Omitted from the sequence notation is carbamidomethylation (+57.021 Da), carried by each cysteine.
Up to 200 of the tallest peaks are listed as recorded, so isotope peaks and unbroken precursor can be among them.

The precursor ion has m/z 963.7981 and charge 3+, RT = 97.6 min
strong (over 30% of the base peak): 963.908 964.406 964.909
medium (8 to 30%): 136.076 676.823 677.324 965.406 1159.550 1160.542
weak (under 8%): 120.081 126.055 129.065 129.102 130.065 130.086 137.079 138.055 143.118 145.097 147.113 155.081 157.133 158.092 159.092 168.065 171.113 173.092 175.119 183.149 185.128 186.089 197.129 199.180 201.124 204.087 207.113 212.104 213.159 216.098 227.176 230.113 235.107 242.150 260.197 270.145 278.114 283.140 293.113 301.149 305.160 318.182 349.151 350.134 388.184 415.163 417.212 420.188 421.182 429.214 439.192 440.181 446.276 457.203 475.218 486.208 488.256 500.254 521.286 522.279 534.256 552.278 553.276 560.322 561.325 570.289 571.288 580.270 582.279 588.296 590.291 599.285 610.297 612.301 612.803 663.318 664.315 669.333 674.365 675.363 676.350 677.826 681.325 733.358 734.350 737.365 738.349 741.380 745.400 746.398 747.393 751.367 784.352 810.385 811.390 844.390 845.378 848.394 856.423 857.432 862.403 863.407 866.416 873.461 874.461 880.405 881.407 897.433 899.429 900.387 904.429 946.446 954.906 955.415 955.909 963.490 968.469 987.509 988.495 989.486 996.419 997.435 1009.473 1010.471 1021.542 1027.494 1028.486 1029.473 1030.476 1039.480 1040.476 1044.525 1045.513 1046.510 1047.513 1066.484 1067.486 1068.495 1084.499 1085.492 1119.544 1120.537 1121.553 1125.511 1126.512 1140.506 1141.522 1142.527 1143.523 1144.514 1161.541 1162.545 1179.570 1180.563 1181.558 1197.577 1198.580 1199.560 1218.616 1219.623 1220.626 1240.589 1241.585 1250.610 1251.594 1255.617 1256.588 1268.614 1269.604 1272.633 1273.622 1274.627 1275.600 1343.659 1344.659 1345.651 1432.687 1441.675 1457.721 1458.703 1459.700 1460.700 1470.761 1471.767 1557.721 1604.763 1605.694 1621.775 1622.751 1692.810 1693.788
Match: ATQSSLYEFGIAYNAIDGN(deam)QANNWIK
Match confidence: moderate, 70%
Not ruled out: ATQSSLYEFGIAYN(deam)AIDGNQANNWIK - very weak, 15%; none of these - very weak, 15%
The site of the modification is ambiguous.
Peaks accounted for, taking the likeliest candidate: 120.081 F immonium; 129.102 y1-18; 130.086 y1-17; 136.076 Y immonium; 137.079 Y immonium 13C; 143.118 internal-GI-28; 145.097 a2; 147.113 y1; 155.081 b2-18; 157.133 internal-IA-28; 158.092 internal-NA-28; 159.092 W immonium; 171.113 internal-GI; 173.092 b2; 185.128 internal-IA; 186.089 internal-NA; 201.124 internal-SL; 207.113 internal-AY-28; 212.104 internal-TQ-18; 216.098 internal-QS; 230.113 internal-TQ; 235.107 internal-AY; 242.150 internal-GIA; 260.197 y2; 278.114 internal-YN; 283.140 b3-18; 293.113 internal-YE; 301.149 b3; 318.182 internal-FGI; 349.151 internal-AYN; 388.184 b4; 420.188 internal-AYNA; 440.181 internal-YEF; 446.276 y3; 457.203 b5-18; 475.218 b5; 486.208 internal-ANNW; 560.322 y4; 561.325 y4 13C; 570.289 b6-18; 571.288 b6-18 13C; 588.296 b6; 674.365 y5; 675.363 y5 13C; 733.358 b7-18; 734.350 b7-17; 745.400 y6; 746.398 y6 13C; 751.367 b7; 811.390 y14^2+; 856.423 y7-17; 857.432 y7-17 13C; 862.403 b8-18; 863.407 b8-18 13C; 873.461 y7; 874.461 y7 13C; 880.405 b8; 881.407 b8 13C; 988.495 y8; 1009.473 b9-18; 1010.471 b9-18 13C; 1027.494 b9; 1045.513 y9; 1046.510 y9 13C; 1047.513 y9 13C2; 1066.484 b10-18; 1067.486 b10-17; 1068.495 b10-17 13C; 1084.499 b10; 1142.527 y10-18; 1143.523 y10-18 13C; 1160.542 y10; 1161.541 y10 13C; 1162.545 y10 13C2; 1179.570 b11-18; 1197.577 b11; 1198.580 b11 13C; 1199.560 y21-17^2+; 1250.610 b12-18; 1251.594 y22^2+; 1255.617 y11-18; 1256.588 y11-17; 1268.614 b12; 1273.622 y11; 1274.627 y11 13C; 1344.659 y12; 1345.651 y12 13C; 1441.675 y13-17; 1458.703 y13; 1459.700 y13 13C; 1460.700 y13 13C2; 1604.763 y14-17; 1621.775 y14; 1692.810 y15

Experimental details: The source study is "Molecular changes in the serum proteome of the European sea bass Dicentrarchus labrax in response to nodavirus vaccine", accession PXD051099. Material from Dicentrarchus labrax was analysed. Sample conditions: material: blood serum. Proteolytic enzyme: trypsin. Measurements were performed with Orbitrap Exploris 480 as the instrument.